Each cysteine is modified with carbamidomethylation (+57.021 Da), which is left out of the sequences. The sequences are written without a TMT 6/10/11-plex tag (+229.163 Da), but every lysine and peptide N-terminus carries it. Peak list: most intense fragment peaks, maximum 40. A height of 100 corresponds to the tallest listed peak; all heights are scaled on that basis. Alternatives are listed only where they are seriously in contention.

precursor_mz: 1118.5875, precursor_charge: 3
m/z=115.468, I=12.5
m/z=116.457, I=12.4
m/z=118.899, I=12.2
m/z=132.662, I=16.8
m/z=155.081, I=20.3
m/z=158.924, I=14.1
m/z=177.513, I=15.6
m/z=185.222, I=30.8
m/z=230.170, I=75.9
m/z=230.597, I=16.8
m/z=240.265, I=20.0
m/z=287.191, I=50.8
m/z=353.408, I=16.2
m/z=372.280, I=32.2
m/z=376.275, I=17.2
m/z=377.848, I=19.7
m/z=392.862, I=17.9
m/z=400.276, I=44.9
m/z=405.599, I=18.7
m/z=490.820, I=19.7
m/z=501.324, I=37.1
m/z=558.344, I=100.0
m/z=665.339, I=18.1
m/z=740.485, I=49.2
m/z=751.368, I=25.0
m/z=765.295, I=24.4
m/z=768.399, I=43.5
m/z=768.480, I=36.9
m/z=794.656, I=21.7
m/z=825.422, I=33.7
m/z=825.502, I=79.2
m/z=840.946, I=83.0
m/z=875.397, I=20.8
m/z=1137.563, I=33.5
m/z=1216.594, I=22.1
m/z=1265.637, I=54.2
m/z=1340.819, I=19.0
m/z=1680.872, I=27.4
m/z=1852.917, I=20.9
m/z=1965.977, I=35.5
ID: GLTGPIGPP[Oxidation]GPAGAP[Oxidation]GDKGEAGPSGPP[Oxidation]GPTGAR [0.30]; else none of these [0.70]
Neutral mass: 3352.741 Da
Peak assignments: GP internal (155.08); intact tag (230.17); b1 (287.19); a2 (372.28); b2 (400.28); b3 (501.32); b4 (558.34); a6 (740.49); y8-NH3 (751.37); y8 (768.40); b6 (768.48); y9 (825.42); b7 (825.50); y16++ (840.95); y13 (1137.56); y25++ (1216.59); y16 (1680.87); y18 (1852.92); y19 (1965.98)

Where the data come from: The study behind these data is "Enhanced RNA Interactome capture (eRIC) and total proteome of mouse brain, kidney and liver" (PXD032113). Sample from Mus musculus. Protease: trypsin. The experiment used Orbitrap Fusion Lumos as its mass spectrometer.